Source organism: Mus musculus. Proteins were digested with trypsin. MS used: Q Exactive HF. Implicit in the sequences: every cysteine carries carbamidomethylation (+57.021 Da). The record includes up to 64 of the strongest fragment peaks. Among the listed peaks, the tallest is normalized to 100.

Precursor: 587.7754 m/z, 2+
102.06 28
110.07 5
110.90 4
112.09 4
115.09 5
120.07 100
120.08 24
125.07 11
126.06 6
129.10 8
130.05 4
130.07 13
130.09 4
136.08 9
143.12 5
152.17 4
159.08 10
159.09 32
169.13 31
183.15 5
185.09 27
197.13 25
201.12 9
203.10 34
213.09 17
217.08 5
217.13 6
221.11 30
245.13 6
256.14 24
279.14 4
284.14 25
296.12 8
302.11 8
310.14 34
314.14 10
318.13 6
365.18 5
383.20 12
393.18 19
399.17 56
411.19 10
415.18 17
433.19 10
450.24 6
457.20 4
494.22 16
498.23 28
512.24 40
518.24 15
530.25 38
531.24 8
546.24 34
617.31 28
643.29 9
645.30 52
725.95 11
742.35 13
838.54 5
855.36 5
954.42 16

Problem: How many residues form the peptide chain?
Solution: It has 10 residues.

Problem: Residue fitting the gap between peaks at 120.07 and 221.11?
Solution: Subtraction gives 101.04, which matches the residue mass of threonine (T) (101.05).

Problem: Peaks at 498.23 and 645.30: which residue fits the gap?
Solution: A gap of 147.07 fits phenylalanine (F), residue mass 147.07.

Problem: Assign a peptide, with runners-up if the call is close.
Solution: VPWDFPPDTT
Conf.: very strong

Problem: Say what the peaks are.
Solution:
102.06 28 y1-H2O
110.07 5 ?
110.90 4 ?
112.09 4 ?
115.09 5 ?
120.07 100 y1
120.08 24 imm(F)
125.07 11 ?
126.06 6 ?
129.10 8 ?
130.05 4 ?
130.07 13 ?
130.09 4 ?
136.08 9 ?
143.12 5 ?
152.17 4 ?
159.08 10 ?
159.09 32 imm(W)
169.13 31 a2
183.15 5 ?
185.09 27 PD-CO internal
197.13 25 b2
201.12 9 ?
203.10 34 y2-H2O
213.09 17 PD internal
217.08 5 DT internal
217.13 6 FP-CO internal
221.11 30 y2
245.13 6 FP internal
256.14 24 PW-CO internal
279.14 4 ?
284.14 25 PW internal
296.12 8 PDT-H2O internal
302.11 8 WD internal
310.14 34 PPD internal
314.14 10 PDT internal
318.13 6 y3-H2O
365.18 5 ?
383.20 12 ?
393.18 19 ?
399.17 56 PWD internal
411.19 10 PPDT internal
415.18 17 y4-H2O
433.19 10 y4
450.24 6 ?
457.20 4 DFPP internal
494.22 16 ?
498.23 28 b4
512.24 40 y5-H2O
518.24 15 ?
530.25 38 y5
531.24 8 ?
546.24 34 PWDF internal
617.31 28 a5
643.29 9 PWDFP internal
645.30 52 b5
725.95 11 ?
742.35 13 b6
838.54 5 ?
855.36 5 ?
954.42 16 ?

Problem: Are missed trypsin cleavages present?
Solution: None present.

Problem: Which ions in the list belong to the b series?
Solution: b2, b4, b5 and b6.

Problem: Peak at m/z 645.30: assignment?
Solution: m/z: 645.30 | Ion: b5 | Description: the first 5 residues (VPWDF), charge 1+

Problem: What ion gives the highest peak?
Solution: Peak at m/z 120.07, assigned y1: the last residue (T), charge 1+.